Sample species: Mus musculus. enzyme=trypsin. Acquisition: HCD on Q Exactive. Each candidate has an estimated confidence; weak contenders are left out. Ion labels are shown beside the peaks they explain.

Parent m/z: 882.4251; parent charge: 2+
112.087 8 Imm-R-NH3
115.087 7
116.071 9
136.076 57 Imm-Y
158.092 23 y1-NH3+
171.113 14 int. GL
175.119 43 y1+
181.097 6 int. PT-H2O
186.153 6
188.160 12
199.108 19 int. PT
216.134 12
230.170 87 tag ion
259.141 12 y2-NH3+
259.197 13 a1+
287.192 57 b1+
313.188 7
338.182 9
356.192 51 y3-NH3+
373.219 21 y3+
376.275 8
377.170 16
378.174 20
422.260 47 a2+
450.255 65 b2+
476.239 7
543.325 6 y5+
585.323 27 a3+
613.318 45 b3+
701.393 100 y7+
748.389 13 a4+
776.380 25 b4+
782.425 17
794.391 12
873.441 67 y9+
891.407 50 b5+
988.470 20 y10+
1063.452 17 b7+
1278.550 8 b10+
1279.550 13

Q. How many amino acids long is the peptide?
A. The peptide has 14 residues.

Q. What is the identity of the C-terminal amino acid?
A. The residue is arginine (R).

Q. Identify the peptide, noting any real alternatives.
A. [TMT6plex]-GYYYN[Deamidated]GDSAGLPTR 0.99